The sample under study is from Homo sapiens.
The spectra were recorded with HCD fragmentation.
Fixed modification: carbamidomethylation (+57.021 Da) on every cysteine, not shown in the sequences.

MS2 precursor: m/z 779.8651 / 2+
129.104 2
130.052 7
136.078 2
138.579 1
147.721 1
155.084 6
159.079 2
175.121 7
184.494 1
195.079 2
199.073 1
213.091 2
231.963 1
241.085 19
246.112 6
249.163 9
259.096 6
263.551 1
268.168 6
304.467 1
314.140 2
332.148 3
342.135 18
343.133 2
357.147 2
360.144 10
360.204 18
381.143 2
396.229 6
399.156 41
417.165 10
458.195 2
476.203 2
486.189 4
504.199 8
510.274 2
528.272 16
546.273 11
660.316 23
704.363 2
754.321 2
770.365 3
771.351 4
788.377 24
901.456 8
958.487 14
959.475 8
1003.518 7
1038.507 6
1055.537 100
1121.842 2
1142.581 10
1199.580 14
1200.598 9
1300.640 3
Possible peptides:
1. [Acetyl]-SETGSPGLQNGEGQR (near certain, 99%)
Elemental formula: C61H99N21O27
Theoretical neutral mass: 1557.7019 Da
Error: +8.8 ppm
Backbone bonds with an ion: 12 of 14
Source protein: Dematin (DMTN, Q08495)
Taxon: Homo sapiens
Residues the ladder does not order: G11-E12, G13-Q14
Ion assignments: 130.052 -> b1, 155.084 -> int PG, 159.079 -> int TG, 175.121 -> y1, 241.085 -> b2-H2O, 246.112 -> int TGS, 259.096 -> b2, 268.168 -> int PGL, 332.148 -> a3, 342.135 -> b3-H2O, 360.144 -> b3, 360.204 -> y3, 396.229 -> int PGLQ, 399.156 -> b4-H2O, 417.165 -> b4, 476.203 -> a5, 486.189 -> b5-H2O, 504.199 -> b5, 510.274 -> int PGLQN, 528.272 -> y10++, 546.273 -> y5, 660.316 -> y6, 770.365 -> y7-H2O, 788.377 -> y7, 901.456 -> y8, 958.487 -> y9, 1038.507 -> y10-NH3, 1055.537 -> y10, 1142.581 -> y11, 1199.580 -> y12, 1300.640 -> y13